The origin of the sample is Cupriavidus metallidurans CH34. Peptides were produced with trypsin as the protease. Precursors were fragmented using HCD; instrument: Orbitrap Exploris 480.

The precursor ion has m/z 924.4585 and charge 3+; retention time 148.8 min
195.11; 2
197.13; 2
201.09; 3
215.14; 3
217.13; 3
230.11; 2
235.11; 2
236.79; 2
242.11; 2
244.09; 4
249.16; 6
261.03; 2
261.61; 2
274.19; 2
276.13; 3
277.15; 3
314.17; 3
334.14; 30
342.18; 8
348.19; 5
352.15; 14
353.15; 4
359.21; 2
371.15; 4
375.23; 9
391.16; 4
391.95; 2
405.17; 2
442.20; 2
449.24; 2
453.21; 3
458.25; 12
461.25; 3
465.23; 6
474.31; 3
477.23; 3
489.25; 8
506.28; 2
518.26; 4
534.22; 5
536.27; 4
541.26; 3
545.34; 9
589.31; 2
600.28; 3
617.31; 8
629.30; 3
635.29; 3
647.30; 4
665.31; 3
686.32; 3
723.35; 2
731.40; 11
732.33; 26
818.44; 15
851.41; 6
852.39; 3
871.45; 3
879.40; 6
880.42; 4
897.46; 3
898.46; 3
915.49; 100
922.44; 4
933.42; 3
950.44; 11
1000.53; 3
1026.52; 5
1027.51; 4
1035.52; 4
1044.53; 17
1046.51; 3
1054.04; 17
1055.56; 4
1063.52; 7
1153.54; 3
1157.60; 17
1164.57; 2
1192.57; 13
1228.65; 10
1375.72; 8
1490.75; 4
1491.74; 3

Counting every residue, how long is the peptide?
The peptide has 25 residues.

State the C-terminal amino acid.
Arginine, written R.

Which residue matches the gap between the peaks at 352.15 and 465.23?
gap=113.08; residue=leucine or isoleucine (L/I); residue mass=113.08

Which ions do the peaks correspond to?
int PP at 195.11, int AE at 201.09, int PSG at 242.11, int QD at 244.09, int YI-CO at 249.16, y2 at 274.19, int FQ at 276.13, int YI at 277.15, int IAE at 314.17, b3-H2O at 334.14, int PPF at 342.18, int YIA at 348.19, b3 at 352.15, int EPSG at 371.15, y3 at 375.23, int FQD at 391.16, y9-H2O²⁺ at 449.24, y9²⁺ at 458.25, b4 at 465.23, int YIAE at 477.23, int PPFF at 489.25, b5-H2O at 518.26, b5 at 536.27, int PSGEAV at 541.26, y5 at 545.34, int PPFFQ at 617.31, b6-H2O at 647.30, b6 at 665.31, y7 at 731.40, int PPFFQD at 732.33, y8 at 818.44, y9-NH3 at 898.46, y9 at 915.49, y10-H2O at 1026.52, y10-NH3 at 1027.51, y10 at 1044.53, y19²⁺ at 1054.04, y11 at 1157.60, y12 at 1228.65, y13 at 1375.72, y14 at 1490.75

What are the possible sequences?
STYIAEPPFFQDFALEPSGEAVTVR (0.99)